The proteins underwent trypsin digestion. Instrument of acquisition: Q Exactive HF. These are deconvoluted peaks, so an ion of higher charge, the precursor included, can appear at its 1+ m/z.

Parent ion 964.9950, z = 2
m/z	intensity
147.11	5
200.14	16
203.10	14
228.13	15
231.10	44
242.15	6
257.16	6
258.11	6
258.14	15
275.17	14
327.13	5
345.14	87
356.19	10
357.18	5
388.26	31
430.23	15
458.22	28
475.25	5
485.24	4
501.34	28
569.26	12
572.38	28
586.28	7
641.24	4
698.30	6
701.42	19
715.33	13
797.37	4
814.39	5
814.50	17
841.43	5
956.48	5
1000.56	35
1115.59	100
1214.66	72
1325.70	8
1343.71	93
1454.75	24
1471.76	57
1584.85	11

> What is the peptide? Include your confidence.
TENLQEVDGEIEALLQK
Est. probability: 99%

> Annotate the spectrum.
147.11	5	y1+
200.14	16	NL-CO internal
203.10	14	a2+
228.13	15	NL internal
231.10	44	b2+
242.15	6	LQ internal
257.16	6	y2-H2O+
258.11	6	QE internal
258.14	15	y2-NH3+
275.17	14	y2+
327.13	5	b3-H2O+
345.14	87	b3+
356.19	10	NLQ internal
357.18	5	ENL internal
388.26	31	y3+
430.23	15	a4+
458.22	28	b4+
475.25	5	?
485.24	4	ENLQ internal
501.34	28	y4+
569.26	12	b5-NH3+
572.38	28	y5+
586.28	7	b5+
641.24	4	?
698.30	6	b6-NH3+
701.42	19	y6+
715.33	13	b6+
797.37	4	b7-NH3+
814.39	5	b7+
814.50	17	y7+
841.43	5	y15-NH3++
956.48	5	precursor-NH3++
1000.56	35	y9+
1115.59	100	y10+
1214.66	72	y11+
1325.70	8	y12-H2O+
1343.71	93	y12+
1454.75	24	y13-NH3+
1471.76	57	y13+
1584.85	11	y14+